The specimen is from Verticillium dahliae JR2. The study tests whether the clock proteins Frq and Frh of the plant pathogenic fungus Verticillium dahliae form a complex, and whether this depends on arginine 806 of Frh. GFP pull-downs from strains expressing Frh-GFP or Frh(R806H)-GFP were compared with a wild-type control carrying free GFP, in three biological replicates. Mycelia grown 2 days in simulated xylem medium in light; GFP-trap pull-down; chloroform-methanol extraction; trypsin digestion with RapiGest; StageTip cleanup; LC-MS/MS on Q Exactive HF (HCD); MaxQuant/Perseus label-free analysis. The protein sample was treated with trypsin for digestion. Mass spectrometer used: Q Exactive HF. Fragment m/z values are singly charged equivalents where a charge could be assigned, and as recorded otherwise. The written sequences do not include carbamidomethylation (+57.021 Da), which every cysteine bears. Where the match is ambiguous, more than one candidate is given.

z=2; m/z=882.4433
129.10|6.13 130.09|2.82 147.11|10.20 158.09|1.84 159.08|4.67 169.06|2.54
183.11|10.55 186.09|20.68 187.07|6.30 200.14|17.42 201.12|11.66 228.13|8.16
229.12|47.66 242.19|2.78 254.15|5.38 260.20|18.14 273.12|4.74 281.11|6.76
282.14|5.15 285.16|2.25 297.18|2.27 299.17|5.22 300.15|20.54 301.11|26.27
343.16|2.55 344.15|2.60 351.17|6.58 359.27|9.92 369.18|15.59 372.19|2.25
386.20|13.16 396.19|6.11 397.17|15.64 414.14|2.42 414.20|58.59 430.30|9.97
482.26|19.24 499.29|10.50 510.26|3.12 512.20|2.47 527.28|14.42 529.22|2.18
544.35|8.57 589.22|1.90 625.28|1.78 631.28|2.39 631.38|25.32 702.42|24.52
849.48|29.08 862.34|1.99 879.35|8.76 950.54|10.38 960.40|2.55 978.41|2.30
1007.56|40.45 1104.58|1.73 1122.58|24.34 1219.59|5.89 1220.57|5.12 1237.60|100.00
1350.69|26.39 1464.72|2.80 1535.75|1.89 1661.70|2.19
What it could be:
- IDANIDDGTFASNAVLK (very strong, 99%)
Molecular formula: C76H122N20O28
Mass error: -1.0 ppm
Intensity explained: 87%
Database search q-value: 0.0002
Taxon: Verticillium dahliae
Order not fixed by the main ion series: I1-D2
Ion assignments:
y1 147.11
y2 260.20
y3 359.27
y4 430.30
y5 544.35
y6 631.38
y7 702.42
y8 849.48
y9 950.54
y10 1007.56
y11 1122.58
y12 1237.60
y13 1350.69
y14 1464.72
y15 1535.75
b2 229.12
b3 300.15
b4 414.20
b5 527.28
y1-H2O 129.10
y1-NH3 130.09
y2-H2O 242.19
y11-H2O 1104.58
y12-H2O 1219.59
y12-NH3 1220.57
b3-H2O 282.14
b4-H2O 396.19
b4-NH3 397.17
b5-NH3 510.26
b6-NH3 625.28
a2 201.12
a4 386.20
a5 499.29
internal-AN-CO 158.09
internal-GT 159.08
internal-AN 186.09
internal-DA 187.07
internal-NI-CO 200.14
internal-NI 228.13
internal-ASN 273.12
internal-NAV 285.16
internal-ANI 299.17
internal-DAN 301.11
internal-NID 343.16
internal-SNAV 372.19